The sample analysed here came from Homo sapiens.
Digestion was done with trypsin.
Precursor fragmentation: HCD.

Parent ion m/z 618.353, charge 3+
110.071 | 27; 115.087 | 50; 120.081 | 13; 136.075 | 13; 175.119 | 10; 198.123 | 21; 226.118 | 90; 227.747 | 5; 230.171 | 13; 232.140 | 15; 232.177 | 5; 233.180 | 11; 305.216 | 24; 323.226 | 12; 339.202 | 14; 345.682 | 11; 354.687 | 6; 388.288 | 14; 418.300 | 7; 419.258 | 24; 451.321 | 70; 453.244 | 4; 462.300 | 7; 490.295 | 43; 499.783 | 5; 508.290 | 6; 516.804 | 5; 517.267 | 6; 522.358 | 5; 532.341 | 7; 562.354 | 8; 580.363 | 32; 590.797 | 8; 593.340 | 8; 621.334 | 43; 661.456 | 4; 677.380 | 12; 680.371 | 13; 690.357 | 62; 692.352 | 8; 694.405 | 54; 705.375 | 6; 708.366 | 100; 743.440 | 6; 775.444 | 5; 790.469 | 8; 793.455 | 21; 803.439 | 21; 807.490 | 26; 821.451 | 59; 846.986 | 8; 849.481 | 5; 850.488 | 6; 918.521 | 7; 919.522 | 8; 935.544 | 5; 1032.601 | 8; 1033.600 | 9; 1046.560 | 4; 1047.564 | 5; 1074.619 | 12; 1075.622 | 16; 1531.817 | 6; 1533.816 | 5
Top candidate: [+304.2071]-NAMSLPQLNEK[+304.2071]
How sure: 99%
Elemental formula: C68[13C]14H139N17[15N]4O24S
Calculated monoisotopic mass: 1852.0374 Da
Intensity explained: 70%
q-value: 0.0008
Organism: Homo sapiens
Measured neutral mass: 1852.037 Da
Order taken from the database: none
Peaks accounted for:
internal PQ-CO 198.123
internal PQ 226.118
intact tag 305.216
internal LPQ 339.202
b_1 419.258
y_1 451.321
internal PQLN 453.244
a_2 462.300
b_2 490.295
y_6-NH3++ 508.290
y_6++ 516.804
y_2-H2O 562.354
y_2 580.363
a_3 593.340
b_3 621.334
y_3-NH3 677.380
a_4 680.371
b_4-H2O 690.357
y_3 694.405
b_4 708.366
y_4-NH3 790.469
a_5 793.455
b_5-H2O 803.439
y_4 807.490
b_5 821.451
y_5 935.544
y_6 1032.601
y_6 13C 1033.600
b_7 1046.560
b_7 13C 1047.564